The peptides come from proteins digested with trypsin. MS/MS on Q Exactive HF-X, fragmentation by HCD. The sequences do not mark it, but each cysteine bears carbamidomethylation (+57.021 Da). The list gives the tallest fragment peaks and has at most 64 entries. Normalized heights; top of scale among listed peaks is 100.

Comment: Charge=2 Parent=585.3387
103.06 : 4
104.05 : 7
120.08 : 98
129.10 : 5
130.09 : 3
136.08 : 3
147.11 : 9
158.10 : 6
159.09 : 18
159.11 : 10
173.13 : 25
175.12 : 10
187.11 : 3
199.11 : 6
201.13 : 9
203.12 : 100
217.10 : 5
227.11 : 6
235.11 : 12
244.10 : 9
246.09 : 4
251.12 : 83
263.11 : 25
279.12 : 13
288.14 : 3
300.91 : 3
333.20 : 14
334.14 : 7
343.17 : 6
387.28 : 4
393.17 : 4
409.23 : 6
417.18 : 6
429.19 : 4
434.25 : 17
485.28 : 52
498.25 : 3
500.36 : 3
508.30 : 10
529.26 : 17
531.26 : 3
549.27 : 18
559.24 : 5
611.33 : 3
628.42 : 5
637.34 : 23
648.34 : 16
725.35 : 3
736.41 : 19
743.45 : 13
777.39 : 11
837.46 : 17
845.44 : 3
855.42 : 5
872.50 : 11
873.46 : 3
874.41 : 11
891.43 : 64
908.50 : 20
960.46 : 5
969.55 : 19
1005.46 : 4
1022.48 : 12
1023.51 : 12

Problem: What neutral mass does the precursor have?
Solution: From (m/z − 1.00728) × 2 we get 1168.663 Da.

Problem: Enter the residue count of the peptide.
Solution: 10 residues long.

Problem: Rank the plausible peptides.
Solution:
1) SLPEDQIVIR (0.99)

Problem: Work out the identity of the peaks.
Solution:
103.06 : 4 [none]
104.05 : 7 [none]
120.08 : 98 [none]
129.10 : 5 [none]
130.09 : 3 [none]
136.08 : 3 [none]
147.11 : 9 [none]
158.10 : 6 [none]
159.09 : 18 [none]
159.11 : 10 [none]
173.13 : 25 [a2]
175.12 : 10 [y1]
187.11 : 3 [none]
199.11 : 6 [none]
201.13 : 9 [b2]
203.12 : 100 [none]
217.10 : 5 [none]
227.11 : 6 [none]
235.11 : 12 [none]
244.10 : 9 [none]
246.09 : 4 [none]
251.12 : 83 [none]
263.11 : 25 [none]
279.12 : 13 [none]
288.14 : 3 [none]
300.91 : 3 [none]
333.20 : 14 [none]
334.14 : 7 [none]
343.17 : 6 [none]
387.28 : 4 [y3]
393.17 : 4 [none]
409.23 : 6 [none]
417.18 : 6 [none]
429.19 : 4 [none]
434.25 : 17 [none]
485.28 : 52 [y8²⁺]
498.25 : 3 [none]
500.36 : 3 [y4]
508.30 : 10 [none]
529.26 : 17 [none]
531.26 : 3 [none]
549.27 : 18 [none]
559.24 : 5 [none]
611.33 : 3 [none]
628.42 : 5 [y5]
637.34 : 23 [none]
648.34 : 16 [none]
725.35 : 3 [none]
736.41 : 19 [none]
743.45 : 13 [y6]
777.39 : 11 [none]
837.46 : 17 [none]
845.44 : 3 [none]
855.42 : 5 [none]
872.50 : 11 [y7]
873.46 : 3 [none]
874.41 : 11 [none]
891.43 : 64 [none]
908.50 : 20 [none]
960.46 : 5 [none]
969.55 : 19 [y8]
1005.46 : 4 [none]
1022.48 : 12 [none]
1023.51 : 12 [none]
Probable second peptide in the scan: FDATVEVAYR, 2+, precursor 585.80. Ions: b2 at 263.11, b3 at 334.14, y3 at 409.23, y4 at 508.30, y5 at 637.34, y6 at 736.41, y7 at 837.46, y8 at 908.50